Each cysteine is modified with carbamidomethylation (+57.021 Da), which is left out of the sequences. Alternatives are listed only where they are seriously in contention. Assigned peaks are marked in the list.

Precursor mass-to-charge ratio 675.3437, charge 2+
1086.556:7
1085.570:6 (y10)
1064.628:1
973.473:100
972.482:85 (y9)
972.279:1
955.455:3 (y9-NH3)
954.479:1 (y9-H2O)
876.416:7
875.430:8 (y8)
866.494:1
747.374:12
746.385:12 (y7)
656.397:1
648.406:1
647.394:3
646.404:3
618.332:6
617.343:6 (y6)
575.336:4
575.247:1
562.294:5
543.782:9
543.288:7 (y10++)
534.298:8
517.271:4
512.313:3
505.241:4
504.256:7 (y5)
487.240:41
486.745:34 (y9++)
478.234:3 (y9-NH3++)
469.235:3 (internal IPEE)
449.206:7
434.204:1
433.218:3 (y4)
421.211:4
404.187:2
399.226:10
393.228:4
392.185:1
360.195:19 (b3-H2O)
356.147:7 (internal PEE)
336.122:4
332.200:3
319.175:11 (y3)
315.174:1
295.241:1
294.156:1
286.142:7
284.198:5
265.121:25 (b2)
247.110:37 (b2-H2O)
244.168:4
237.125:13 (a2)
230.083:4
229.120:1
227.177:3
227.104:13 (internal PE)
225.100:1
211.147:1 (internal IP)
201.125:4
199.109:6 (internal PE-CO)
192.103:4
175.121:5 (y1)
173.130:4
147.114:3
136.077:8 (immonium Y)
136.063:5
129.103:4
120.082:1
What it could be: {"YTIPEELANGSR": 0.99}
Calculated monoisotopic mass: 1348.6623 Da
Mass error: +7.8 ppm
Matched intensity: 51%
Backbone bonds with an ion: 9 of 11
Precursor neutral mass: 1348.673 Da
Stretches of unproven order: Y1-T2, G10-S11

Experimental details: The sample was taken from Homo sapiens. The enzyme used for digestion was trypsin. Frag. method: HCD.